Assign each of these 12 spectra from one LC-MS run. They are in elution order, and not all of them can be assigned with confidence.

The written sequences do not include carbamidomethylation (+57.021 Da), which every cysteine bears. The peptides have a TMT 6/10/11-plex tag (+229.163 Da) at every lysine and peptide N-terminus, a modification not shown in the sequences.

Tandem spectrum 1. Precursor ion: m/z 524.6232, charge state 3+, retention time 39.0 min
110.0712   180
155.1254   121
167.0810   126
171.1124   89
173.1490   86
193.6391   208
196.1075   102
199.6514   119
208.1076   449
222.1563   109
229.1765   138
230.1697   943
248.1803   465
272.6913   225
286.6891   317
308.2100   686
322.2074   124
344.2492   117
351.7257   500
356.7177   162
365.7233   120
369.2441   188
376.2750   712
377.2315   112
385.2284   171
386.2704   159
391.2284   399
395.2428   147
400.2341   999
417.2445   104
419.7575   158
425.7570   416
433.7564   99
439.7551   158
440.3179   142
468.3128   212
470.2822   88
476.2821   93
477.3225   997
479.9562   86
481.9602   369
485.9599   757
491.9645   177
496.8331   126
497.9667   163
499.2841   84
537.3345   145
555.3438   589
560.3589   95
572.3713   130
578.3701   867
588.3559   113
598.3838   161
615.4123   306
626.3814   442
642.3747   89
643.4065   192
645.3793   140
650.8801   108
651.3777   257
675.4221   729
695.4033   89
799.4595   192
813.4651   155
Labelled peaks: 376.28 is y1 +K, 477.32 is y2 +T, 578.37 is y3 +T, 675.42 is y4 +P, 386.27 is b1 +R, 193.64 is b1++, 572.37 is b3 +VS, 286.69 is b3++, 643.41 is b4 +A, 322.21 is b4++, 365.72 is b5++ +S, 560.36 is y3-H2O, 468.31 is b2-NH3, 555.34 is b3-NH3, 626.38 is b4-NH3, 356.72 is b5-H2O++, 799.46 is b6-H3PO4, 400.23 is b6-H3PO4++, 499.28 is b8-H3PO4++, 615.41 is a4, 491.96 is prec-H3PO4+++, 230.17 is tag ion
Shortlist:
1. RVSASS[Phospho]PTTK | 55%
2. RVSAS[Phospho]SPTTK | 40%
Protein match: PHD finger protein 20 (PHF20, Q9BVI0)
Position in protein: 514-523

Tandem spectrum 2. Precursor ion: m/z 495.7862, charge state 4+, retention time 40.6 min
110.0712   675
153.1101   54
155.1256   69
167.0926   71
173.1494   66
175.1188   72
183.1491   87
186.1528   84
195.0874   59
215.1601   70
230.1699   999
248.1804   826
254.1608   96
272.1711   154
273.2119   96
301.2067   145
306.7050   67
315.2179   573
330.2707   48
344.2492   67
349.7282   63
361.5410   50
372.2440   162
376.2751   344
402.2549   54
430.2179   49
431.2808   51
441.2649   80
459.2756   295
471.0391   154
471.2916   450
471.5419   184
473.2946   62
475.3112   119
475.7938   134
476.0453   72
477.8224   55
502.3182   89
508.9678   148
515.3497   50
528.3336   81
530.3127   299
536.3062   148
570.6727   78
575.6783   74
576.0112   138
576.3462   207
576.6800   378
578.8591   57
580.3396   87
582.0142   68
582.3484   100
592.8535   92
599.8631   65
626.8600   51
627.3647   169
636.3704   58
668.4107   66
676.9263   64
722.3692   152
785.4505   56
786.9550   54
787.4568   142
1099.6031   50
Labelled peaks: 376.28 is y1 +K, 315.22 is y3++ +PR, 301.21 is b1 +A, 372.24 is b2 +A, 459.28 is b3 +S, 530.31 is b4 +A, 627.36 is b5 +P, 528.33 is b7++ +AK, 592.85 is b8++ +E, 515.35 is y2-NH3, 306.71 is y3-NH3++, 349.73 is y4-H3PO4++, 676.93 is y8-H3PO4++, 441.26 is b3-H2O, 273.21 is a1, 344.25 is a2, 431.28 is a3, 502.32 is a4, 471.29 is prec-H3PO4++++, 230.17 is tag ion, 471.54 is prec-H3PO4++++ iso1
Shortlist:
1. AASAPAKES[Phospho]PRK | 99%
PTMs: phosphorylation on S9
Precursor mass error: -0.8 ppm
Intensity explained: 45%
Cleavages seen: 9 of 11
Protein match: Treacle protein (TCOF1, Q13428)

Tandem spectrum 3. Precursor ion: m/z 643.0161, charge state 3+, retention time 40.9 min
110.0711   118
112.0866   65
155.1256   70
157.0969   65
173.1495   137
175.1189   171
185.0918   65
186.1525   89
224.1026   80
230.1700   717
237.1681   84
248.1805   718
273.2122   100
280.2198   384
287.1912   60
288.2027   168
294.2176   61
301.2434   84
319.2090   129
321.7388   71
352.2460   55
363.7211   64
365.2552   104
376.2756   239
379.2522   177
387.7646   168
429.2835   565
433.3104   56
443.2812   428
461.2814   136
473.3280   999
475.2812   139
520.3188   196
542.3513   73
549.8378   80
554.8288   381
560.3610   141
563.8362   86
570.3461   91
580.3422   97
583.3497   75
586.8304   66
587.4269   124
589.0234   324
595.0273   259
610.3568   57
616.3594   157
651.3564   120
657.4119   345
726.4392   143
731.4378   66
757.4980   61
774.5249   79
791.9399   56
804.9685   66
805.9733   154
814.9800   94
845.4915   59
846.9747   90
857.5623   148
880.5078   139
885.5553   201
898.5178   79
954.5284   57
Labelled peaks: 376.28 is y1 +K, 473.33 is y2 +P, 237.17 is y2++, 560.36 is y3 +S, 657.41 is y4 +P, 587.43 is b1 +K, 294.22 is b1++, 475.28 is b4++ +M[Oxidation]SQ, 542.35 is y3-H2O, 726.44 is y5-H3PO4, 363.72 is y5-H3PO4++, 880.51 is y7-H3PO4, 757.50 is b3-CH4SO, 885.56 is b4-CH4SO, 586.83 is b7-H3PO4++, 610.36 is prec-H3PO4+++, 230.17 is tag ion
Shortlist:
1. KM[Oxidation]SQPGS[Phospho]PSPK | 98%
PTMs: oxidation on M2 and phosphorylation on S7
Precursor mass error: +0.5 ppm
Intensity explained: 34%
Cleavages seen: 6 of 10
Protein match: Chromodomain-helicase-DNA-binding protein 4 (CHD4, Q14839)
Position in protein: 1529-1539

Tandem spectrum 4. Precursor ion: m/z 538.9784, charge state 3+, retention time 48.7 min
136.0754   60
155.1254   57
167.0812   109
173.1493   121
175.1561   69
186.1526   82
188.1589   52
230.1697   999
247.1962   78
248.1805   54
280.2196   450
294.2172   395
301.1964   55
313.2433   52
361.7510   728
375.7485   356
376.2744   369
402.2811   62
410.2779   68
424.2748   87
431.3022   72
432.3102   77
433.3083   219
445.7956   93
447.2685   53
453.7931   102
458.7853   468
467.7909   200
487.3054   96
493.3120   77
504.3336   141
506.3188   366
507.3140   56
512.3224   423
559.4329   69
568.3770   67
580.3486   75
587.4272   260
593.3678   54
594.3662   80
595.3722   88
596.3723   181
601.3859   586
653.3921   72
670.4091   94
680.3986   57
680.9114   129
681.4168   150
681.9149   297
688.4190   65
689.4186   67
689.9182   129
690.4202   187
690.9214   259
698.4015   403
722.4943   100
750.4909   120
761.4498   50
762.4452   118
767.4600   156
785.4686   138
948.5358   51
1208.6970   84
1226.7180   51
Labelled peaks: 376.27 is y1 +K, 504.33 is y2 +Q, 601.39 is y3 +P, 301.20 is y3++, 587.43 is b1 +K, 294.22 is b1++, 750.49 is b2 +Y, 375.75 is b2++, 424.27 is b3++ +P, 487.31 is y2-NH3, 670.41 is y4-H3PO4, 767.46 is y5-H3PO4, 458.79 is b4-H3PO4++, 507.31 is b5-H3PO4++, 559.43 is a1, 722.49 is a2, 506.32 is prec-H3PO4+++, 136.08 is immonium Y, 230.17 is tag ion
Shortlist:
1. KYPS[Phospho]PQK | 99%
PTMs: phosphorylation on S4
Precursor mass error: -1.1 ppm
Intensity explained: 44%
Cleavages seen: 6 of 6
Protein match: RNA-binding protein 27 (RBM27, Q9P2N5)
Position in protein: 117-123

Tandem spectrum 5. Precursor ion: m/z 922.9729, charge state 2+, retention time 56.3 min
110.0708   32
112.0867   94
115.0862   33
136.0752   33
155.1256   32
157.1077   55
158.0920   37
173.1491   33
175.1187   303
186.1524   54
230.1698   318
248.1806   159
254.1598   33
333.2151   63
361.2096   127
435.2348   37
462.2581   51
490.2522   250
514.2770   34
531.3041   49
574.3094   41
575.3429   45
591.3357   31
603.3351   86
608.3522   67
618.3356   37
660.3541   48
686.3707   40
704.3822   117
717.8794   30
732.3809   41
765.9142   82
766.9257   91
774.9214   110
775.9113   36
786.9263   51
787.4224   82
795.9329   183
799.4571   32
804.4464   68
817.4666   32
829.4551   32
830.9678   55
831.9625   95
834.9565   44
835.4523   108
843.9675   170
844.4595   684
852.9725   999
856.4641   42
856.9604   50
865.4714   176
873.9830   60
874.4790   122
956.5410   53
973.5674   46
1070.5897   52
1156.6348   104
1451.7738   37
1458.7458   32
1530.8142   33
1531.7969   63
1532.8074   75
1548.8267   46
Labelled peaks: 175.12 is y1 +R, 591.34 is y4 +PYR, 361.21 is b1 +M, 490.25 is b2 +E, 603.34 is b3 +I, 704.38 is b4 +T, 817.47 is b5 +I, 973.57 is b6 +R, 157.11 is y1-H2O, 158.09 is y1-NH3, 574.31 is y4-NH3, 660.35 is y5-H3PO4, 686.37 is b4-H2O, 799.46 is b5-H2O, 956.54 is b6-NH3, 1070.59 is b7-NH3, 1156.63 is b8-H3PO4, 786.93 is b11-H3PO4++, 333.22 is a1, 462.26 is a2, 575.34 is a3, 873.98 is prec-H3PO4++, 112.09 is immonium R-NH3, 136.08 is immonium Y, 230.17 is tag ion, 787.42 is b11-H3PO4++ iso1, 874.48 is prec-H3PO4++ iso1
Shortlist:
1. MEITIRNS[Phospho]PYRR | 99%
PTMs: phosphorylation on S8
Precursor mass error: -1.0 ppm
Intensity explained: 37%
Cleavages seen: 8 of 11

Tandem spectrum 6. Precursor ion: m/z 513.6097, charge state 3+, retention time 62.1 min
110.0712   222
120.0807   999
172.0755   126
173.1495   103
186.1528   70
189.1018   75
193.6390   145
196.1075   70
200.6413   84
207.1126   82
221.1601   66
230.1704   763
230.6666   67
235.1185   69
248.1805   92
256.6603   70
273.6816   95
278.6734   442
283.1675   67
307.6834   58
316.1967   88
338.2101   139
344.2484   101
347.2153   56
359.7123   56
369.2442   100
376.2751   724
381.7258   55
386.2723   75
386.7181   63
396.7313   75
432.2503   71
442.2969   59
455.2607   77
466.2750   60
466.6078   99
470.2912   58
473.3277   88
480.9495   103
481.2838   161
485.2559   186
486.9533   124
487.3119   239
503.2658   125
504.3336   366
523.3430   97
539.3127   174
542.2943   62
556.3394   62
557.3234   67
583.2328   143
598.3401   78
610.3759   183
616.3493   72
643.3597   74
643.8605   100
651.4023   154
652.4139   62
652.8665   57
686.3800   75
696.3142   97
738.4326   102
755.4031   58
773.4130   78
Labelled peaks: 376.28 is y1 +K, 504.33 is y2 +Q, 651.40 is y3 +F, 738.43 is y4 +S, 386.27 is b1 +R, 193.64 is b1++, 470.29 is b2-NH3, 556.34 is b3-H3PO4, 278.67 is b3-H3PO4++, 480.95 is prec-H3PO4+++, 120.08 is immonium F, 230.17 is tag ion, 481.28 is prec-H3PO4+++ iso1
Shortlist:
1. RTS[Phospho]FSFQK | 75%
2. RT[Phospho]SFSFQK | 25%
Protein match: Target of rapamycin complex 2 subunit MAPKAP1 (MAPKAP1, Q9BPZ7)
Position in protein: 508-515

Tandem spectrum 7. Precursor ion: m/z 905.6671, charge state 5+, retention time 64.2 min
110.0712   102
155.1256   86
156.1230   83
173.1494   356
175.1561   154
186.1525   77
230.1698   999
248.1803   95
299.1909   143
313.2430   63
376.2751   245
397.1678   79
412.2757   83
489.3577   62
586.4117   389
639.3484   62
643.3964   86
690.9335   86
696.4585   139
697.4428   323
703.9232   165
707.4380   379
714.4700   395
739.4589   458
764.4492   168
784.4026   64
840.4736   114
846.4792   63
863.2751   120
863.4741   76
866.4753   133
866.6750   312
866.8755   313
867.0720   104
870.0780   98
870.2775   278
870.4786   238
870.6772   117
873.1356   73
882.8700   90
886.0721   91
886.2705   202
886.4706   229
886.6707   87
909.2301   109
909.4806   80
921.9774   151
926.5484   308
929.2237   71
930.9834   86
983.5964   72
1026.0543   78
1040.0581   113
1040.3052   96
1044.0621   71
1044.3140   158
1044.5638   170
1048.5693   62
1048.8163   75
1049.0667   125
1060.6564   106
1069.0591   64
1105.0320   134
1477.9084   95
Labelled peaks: 376.28 is y1 +K, 489.36 is y2 +L, 586.41 is y3 +P, 714.47 is y4 +Q, 926.55 is y6 +PD, 690.93 is y8++ +PK, 1477.91 is y9 +P, 739.46 is y9++, 1060.66 is y13++, 707.44 is y13+++, 397.17 is b1 +S[Phospho], 784.40 is b9++, 1048.82 is b20+++, 696.46 is y4-H2O, 697.44 is y4-NH3, 412.28 is b2-H3PO4, 921.98 is b12-H3PO4++, 886.07 is prec-H3PO4^5, 643.40 is internal PTSK, 764.45 is internal PPKPD, 110.07 is immonium H, 230.17 is tag ion, 886.27 is prec-H3PO4^5 iso1, 886.47 is prec-H3PO4^5 iso2, 886.67 is prec-H3PO4^5 iso3
Shortlist:
1. S[Phospho]LENETLNKEEDCHS[Phospho]PTSKPPKPDQPLK | 60%
2. S[Phospho]LENET[Phospho]LNKEEDCHSPTSKPPKPDQPLK | 25%
Protein match: Eukaryotic translation initiation factor 4B (EIF4B, P23588)
Position in protein: 445-472

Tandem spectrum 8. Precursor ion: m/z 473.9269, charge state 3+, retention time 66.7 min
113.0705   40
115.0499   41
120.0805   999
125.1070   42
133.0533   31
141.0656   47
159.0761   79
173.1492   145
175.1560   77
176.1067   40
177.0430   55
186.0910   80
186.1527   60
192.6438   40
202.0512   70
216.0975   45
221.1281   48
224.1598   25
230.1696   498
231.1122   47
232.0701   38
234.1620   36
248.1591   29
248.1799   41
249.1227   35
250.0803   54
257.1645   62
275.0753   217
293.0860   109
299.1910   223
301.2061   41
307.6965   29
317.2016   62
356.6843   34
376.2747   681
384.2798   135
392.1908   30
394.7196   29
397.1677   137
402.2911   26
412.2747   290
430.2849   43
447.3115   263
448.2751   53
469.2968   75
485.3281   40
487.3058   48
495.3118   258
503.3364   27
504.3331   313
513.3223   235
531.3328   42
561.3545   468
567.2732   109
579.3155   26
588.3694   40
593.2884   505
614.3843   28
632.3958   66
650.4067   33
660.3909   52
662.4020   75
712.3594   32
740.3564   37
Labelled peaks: 376.27 is y1 +K, 447.31 is y2 +A, 224.16 is y2++, 504.33 is y3 +G, 561.35 is y4 +G, 662.40 is y5 +T, 397.17 is b1 +S[Phospho], 430.28 is y2-NH3, 487.31 is y3-NH3, 412.27 is b2-H3PO4, 513.32 is b3-H3PO4, 593.29 is b3-H2O, 660.39 is b4-H3PO4, 740.36 is b4-H2O, 115.05 is internal GG, 141.07 is internal TG-H2O, 159.08 is internal TG, 216.10 is internal TGG, 221.13 is internal TF-CO, 231.11 is internal TF-H2O, 249.12 is internal TF, 120.08 is immonium F, 230.17 is tag ion
Shortlist:
1. S[Phospho]LTFTGGAK | 95%
2. SLT[Phospho]FTGGAK | 5%
PTMs: phosphorylation on S1
Precursor mass error: +0.9 ppm
Intensity explained: 65%
Cleavages seen: 6 of 8
Protein match: Ras association domain-containing protein 8 (RASSF8, Q8NHQ8)
Position in protein: 129-137

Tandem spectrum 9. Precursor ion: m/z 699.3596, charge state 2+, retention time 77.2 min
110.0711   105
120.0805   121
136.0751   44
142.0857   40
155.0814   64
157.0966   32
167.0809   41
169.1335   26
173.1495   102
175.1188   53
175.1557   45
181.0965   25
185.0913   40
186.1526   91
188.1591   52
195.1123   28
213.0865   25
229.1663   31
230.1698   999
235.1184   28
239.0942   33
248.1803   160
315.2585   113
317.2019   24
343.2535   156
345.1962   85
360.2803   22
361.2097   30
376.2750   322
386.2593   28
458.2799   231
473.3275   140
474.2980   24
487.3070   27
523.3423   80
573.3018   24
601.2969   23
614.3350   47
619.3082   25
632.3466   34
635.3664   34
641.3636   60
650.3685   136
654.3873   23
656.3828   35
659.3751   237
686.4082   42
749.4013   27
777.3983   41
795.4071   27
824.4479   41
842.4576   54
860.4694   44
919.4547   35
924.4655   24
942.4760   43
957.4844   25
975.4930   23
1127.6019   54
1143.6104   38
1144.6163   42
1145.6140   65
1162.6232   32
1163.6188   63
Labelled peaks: 376.28 is y1 +K, 523.34 is y2 +F, 686.41 is y3 +Y, 343.25 is b1 +L, 458.28 is b2 +D, 842.46 is y5-H3PO4, 957.48 is y6-H3PO4, 614.34 is b4-H3PO4, 777.40 is b5-H3PO4, 924.47 is b6-H3PO4, 315.26 is a1, 650.37 is prec-H3PO4++, 120.08 is immonium F, 136.08 is immonium Y, 230.17 is tag ion
Shortlist:
1. LDSS[Phospho]YFK | 70%
2. LDS[Phospho]SYFK | 25%
Protein match: Protein FAM83B (FAM83B, Q5T0W9)
Position in protein: 332-338

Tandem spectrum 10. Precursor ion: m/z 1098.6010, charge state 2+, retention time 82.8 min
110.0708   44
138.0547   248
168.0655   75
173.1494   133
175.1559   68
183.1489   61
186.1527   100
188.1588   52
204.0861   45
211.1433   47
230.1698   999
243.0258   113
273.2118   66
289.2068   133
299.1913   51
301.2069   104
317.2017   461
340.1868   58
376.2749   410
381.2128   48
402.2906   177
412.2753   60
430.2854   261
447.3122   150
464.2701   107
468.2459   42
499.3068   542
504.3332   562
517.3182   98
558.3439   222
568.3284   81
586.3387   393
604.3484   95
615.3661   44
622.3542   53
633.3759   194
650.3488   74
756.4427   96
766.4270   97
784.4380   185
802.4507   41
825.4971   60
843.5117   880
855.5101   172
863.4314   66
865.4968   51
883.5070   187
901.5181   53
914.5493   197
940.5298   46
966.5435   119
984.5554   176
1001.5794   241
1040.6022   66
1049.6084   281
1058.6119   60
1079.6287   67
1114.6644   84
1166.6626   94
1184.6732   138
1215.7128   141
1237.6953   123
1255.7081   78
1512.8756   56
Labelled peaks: 376.27 is y1 +K, 447.31 is y2 +A, 504.33 is y3 +G, 633.38 is y4 +E, 843.51 is y6 +PL, 914.55 is y7 +A, 1001.58 is y8 +S, 1114.66 is y9 +L, 317.20 is b1 +S, 430.29 is b2 +L, 517.32 is b3 +S, 604.35 is b4 +S, 802.45 is b6 +PT, 901.52 is b7 +V, 615.37 is y4-H2O, 825.50 is y6-H2O, 412.28 is b2-H2O, 499.31 is b3-H2O, 586.34 is b4-H2O, 784.44 is b6-H2O, 883.51 is b7-H2O, 984.56 is b8-H3PO4, 1184.67 is b10-H3PO4, 1255.71 is b11-H3PO4, 289.21 is a1, 402.29 is a2, 1049.61 is prec-H3PO4++, 183.15 is internal PL-CO, 211.14 is internal PL, 340.19 is internal PLE, 468.25 is internal PLEGA, 230.17 is tag ion
Shortlist:
1. SLSSPTVT[Phospho]LSAPLEGAK | 45%
2. SLSS[Phospho]PTVTLSAPLEGAK | 40%
3. SLSSPT[Phospho]VTLSAPLEGAK | 10%
Protein match: E3 ubiquitin-protein ligase NEDD4-like (NEDD4L, Q96PU5)
Position in protein: 446-462

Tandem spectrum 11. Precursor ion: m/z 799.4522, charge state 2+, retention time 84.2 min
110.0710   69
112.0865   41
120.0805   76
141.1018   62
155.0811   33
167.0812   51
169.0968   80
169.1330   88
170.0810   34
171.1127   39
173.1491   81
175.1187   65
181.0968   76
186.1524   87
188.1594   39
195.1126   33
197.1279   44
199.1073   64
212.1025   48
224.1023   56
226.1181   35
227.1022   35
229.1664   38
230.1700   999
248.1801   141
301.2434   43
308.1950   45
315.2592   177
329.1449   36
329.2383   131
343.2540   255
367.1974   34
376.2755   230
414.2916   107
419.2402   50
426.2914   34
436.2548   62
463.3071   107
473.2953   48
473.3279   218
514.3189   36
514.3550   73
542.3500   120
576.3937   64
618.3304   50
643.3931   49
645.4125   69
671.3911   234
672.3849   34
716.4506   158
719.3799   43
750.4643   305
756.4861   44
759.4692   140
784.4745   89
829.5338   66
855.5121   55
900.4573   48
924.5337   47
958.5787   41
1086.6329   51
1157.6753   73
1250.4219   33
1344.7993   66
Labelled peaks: 376.28 is y1 +K, 463.31 is y2 +S, 576.39 is y3 +L, 343.25 is b1 +I, 414.29 is b2 +A, 542.35 is b3 +Q, 671.39 is b4 +E, 784.47 is b5 +I, 855.51 is b6 +A, 645.41 is y4-H3PO4, 716.45 is y5-H3PO4, 829.53 is y6-H3PO4, 958.58 is y7-H3PO4, 1086.63 is y8-H3PO4, 1157.68 is y9-H3PO4, 924.53 is b7-H3PO4, 315.26 is a1, 514.36 is a3, 643.39 is a4, 756.49 is a5, 750.46 is prec-H3PO4++, 329.14 is internal AQE, 230.17 is tag ion
Shortlist:
1. IAQEIAS[Phospho]LSK | 99%
PTMs: phosphorylation on S7
Precursor mass error: +0.3 ppm
Intensity explained: 58%
Cleavages seen: 9 of 9
Protein match: RalA-binding protein 1 (RALBP1, Q15311)
Position in protein: 455-464

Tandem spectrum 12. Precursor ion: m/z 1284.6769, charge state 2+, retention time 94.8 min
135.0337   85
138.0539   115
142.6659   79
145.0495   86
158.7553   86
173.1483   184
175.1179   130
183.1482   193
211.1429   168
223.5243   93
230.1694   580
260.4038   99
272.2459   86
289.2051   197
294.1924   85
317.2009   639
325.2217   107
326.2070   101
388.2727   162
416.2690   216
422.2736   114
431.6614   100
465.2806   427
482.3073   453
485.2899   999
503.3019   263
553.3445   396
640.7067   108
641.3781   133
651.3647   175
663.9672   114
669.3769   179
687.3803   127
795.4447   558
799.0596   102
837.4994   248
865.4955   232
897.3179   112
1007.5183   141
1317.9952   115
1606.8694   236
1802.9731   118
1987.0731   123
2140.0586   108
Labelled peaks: 175.12 is y1 +R, 482.31 is y4 +PPI, 553.34 is y5 +A, 795.44 is y7 +QN, 1007.52 is y9 +PD, 317.20 is b1 +S, 416.27 is b2 +V, 503.30 is b3 +S, 465.28 is y4-NH3, 485.29 is b3-H2O, 669.38 is b5-H3PO4, 865.50 is b7-H3PO4, 289.21 is a1, 388.27 is a2, 183.15 is internal PL-CO, 211.14 is internal PL, 230.17 is tag ion
Shortlist:
1. SVSPS[Phospho]PVPLLFQPDQNAPPIR | 90%
2. SVS[Phospho]PSPVPLLFQPDQNAPPIR | 10%
PTMs: phosphorylation on S5
Precursor mass error: +1.6 ppm
Intensity explained: 65%
Cleavages seen: 8 of 20

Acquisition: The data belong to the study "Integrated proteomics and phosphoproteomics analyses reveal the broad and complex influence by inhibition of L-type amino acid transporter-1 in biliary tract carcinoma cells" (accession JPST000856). Derived from Homo sapiens. The sample: strain: HuCCT1; material: biliary tract cancer cells; extract: IMAC phosphopeptide enrichment. Protein digestion was performed with trypsin. Instrument | Q Exactive.